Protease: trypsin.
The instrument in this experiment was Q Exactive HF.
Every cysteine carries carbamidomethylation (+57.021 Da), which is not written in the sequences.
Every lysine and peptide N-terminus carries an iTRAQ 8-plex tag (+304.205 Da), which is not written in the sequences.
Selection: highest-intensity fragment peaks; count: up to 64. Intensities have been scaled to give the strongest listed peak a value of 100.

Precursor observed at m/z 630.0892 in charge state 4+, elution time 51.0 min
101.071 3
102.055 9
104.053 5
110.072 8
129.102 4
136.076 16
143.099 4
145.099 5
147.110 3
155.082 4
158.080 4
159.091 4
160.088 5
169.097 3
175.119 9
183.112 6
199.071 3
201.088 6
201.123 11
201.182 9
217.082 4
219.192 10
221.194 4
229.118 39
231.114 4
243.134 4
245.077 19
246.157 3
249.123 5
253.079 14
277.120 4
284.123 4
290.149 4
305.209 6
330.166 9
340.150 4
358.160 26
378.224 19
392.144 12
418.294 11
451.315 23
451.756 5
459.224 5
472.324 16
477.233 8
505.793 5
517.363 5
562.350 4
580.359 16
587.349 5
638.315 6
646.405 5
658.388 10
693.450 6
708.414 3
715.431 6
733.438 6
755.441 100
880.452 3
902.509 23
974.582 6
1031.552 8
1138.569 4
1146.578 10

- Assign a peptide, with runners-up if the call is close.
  {"IVESLQMASDEPGYIEK": "secure, 99%"}

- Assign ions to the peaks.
  y1 +K at 451.315; y2 +E at 580.359; y6^2 at 505.793; b1 +I at 418.294; b2 +V at 517.363; b3 +E at 646.405; b4 +S at 733.438; b6 +LQ at 974.582; y2-H2O at 562.350; b4-H2O at 715.431; immonium Q at 101.071; immonium E at 102.055; immonium M at 104.053; immonium Y at 136.076

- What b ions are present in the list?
  b1, b2, b3, b4 and b6.

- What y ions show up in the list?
  y1, y2 and y6.

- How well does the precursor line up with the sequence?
  The theoretical value, m/z 630.0896, yields a relative error of -0.7 ppm.